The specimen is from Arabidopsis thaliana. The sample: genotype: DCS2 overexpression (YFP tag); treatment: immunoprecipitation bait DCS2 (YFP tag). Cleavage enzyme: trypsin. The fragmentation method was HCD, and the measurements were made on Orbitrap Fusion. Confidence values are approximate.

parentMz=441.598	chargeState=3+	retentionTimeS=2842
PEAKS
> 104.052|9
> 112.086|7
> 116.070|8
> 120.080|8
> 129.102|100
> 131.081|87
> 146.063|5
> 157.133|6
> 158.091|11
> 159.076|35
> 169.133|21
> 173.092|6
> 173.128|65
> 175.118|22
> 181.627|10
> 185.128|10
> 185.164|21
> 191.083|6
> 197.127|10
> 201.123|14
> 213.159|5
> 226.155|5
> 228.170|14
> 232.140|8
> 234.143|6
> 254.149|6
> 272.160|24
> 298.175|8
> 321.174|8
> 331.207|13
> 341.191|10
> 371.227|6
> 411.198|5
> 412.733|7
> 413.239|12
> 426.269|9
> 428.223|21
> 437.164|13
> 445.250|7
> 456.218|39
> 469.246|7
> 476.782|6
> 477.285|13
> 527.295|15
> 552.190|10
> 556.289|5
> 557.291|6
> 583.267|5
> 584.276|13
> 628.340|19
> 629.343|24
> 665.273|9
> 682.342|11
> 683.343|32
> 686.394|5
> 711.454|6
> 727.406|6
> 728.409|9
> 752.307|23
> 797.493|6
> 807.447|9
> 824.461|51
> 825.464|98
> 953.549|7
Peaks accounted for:
y1+: 175.118
y2+: 232.140
y3+: 331.207
y4+: 428.223
y5+: 527.295
y6+: 628.340
y7+: 727.406
y8+: 824.461
y8++: 412.733
y9++: 476.782
b2+: 159.076
b3+: 272.160
b4+: 371.227
y1-NH3+: 158.091
y4-NH3+: 411.198
b3-H2O+: 254.149
a2+: 131.081
internal-PVT: 298.175
internal-KPVT: 426.269
imm R-NH3: 112.086
Putative peptide: SALVKPVTVN[Ammonia-loss]VGR
Confidence: 75%